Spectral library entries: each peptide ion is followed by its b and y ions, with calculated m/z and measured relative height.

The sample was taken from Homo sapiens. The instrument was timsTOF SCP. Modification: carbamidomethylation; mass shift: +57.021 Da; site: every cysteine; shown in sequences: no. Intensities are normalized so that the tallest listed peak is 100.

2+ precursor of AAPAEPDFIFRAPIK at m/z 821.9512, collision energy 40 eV
311.171 84 b4
440.214 100 b5
584.388 96 y5
731.456 74 y6
1203.688 34 y10

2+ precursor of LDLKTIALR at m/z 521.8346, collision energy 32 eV
229.118 28 b2
342.202 100 b3
359.240 49 y3
470.297 37 b4
571.345 38 b5
573.372 38 y5
684.429 43 b6
701.467 85 y6
814.551 62 y7

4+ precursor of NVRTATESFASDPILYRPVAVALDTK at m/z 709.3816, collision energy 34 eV
363.187 66 y3
370.220 39 b3
430.217 12 b8²⁺
471.267 38 b4
476.271 29 y4
503.751 46 b9²⁺
539.270 23 b10²⁺
542.305 40 b5
547.309 42 y5
582.786 68 b11²⁺
616.854 58 y11²⁺
640.299 63 b12²⁺
643.352 32 b6
673.396 40 y12²⁺
717.414 31 y7
729.938 48 y13²⁺
745.368 30 b14²⁺
772.395 70 b7
778.464 100 y14²⁺
835.977 51 y15²⁺
859.427 54 b8
879.493 36 y16²⁺
915.012 58 y17²⁺
1006.495 22 b9
1059.553 26 b19²⁺
1279.591 30 b12

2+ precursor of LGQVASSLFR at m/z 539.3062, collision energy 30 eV
299.171 37 b3
322.187 17 y2
398.240 12 b4
435.271 22 y3
469.277 16 b5
522.303 45 y4
556.309 13 b6
609.336 44 y5
643.341 13 b7
680.373 100 y6
779.441 47 y7
907.500 24 y8
964.521 17 y9

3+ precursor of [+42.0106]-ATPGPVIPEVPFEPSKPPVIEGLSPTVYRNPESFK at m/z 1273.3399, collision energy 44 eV
369.177 76 b4
565.298 100 b6
678.382 64 b7
797.915 85 y14²⁺
1065.565 38 y19²⁺
1337.685 50 y11

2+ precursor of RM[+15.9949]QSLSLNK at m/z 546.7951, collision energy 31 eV
261.156 39 y2
374.240 14 y3
432.202 21 b3
461.272 36 y4
519.234 27 b4
574.356 25 y5
632.318 31 b5
661.388 28 y6
719.350 55 b6
789.446 31 y7
832.435 100 b7
936.482 25 y8
946.477 21 b8

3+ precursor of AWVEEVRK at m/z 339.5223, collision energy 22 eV
258.124 100 b2
303.214 41 y2
330.687 92 y5²⁺
380.222 76 y6²⁺
402.282 47 y3
531.325 84 y4
660.367 36 y5
759.436 69 y6

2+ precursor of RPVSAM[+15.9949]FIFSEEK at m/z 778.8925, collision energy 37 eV
353.230 73 b3
492.230 93 y4
511.299 78 b5
639.298 48 y5
658.334 65 b6
805.403 100 b7
918.487 84 b8
1065.555 100 b9
1281.630 77 b11

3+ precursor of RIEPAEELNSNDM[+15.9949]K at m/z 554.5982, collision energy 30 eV
399.235 69 b3
523.218 45 y4
567.325 87 b5
610.250 54 y5
696.367 100 b6
724.293 76 y6
825.410 69 b7
837.377 59 y7

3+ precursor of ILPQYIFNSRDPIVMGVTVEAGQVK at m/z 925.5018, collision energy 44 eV
227.175 22 b2
431.261 8 y4
452.287 33 b4
465.766 76 y9²⁺
502.298 68 y5
609.332 53 y12²⁺
615.350 41 b5
631.341 62 y6
714.400 50 y14²⁺
722.883 55 b12²⁺
728.434 74 b6
730.409 57 y7
779.425 100 b13²⁺
831.457 48 y8
893.480 79 y17²⁺
930.525 77 y9
950.501 76 y18²⁺
972.524 96 b17²⁺
987.547 40 y10
1024.036 35 y19²⁺
1080.578 16 y20²⁺
1118.587 51 y11
1162.109 62 y21²⁺

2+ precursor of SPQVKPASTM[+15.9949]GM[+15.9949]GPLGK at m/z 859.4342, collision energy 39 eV
313.151 57 b3
412.219 59 b4
471.293 44 y5
540.314 100 b5
675.349 72 y7
1178.554 30 y12
1405.718 45 y14

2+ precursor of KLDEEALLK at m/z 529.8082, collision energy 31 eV
260.197 23 y2
357.213 24 b3
373.281 25 y3
444.318 41 y4
486.256 17 b4
573.361 25 y5
615.298 24 b5
686.336 39 b6
702.403 34 y6
799.420 100 b7
817.430 67 y7
912.504 25 b8
930.514 19 y8

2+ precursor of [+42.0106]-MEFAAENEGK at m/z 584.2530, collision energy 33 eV
447.220 77 y4
450.169 100 b3
521.206 56 b4
576.262 91 y5
647.299 99 y6
718.337 53 y7
865.405 24 y8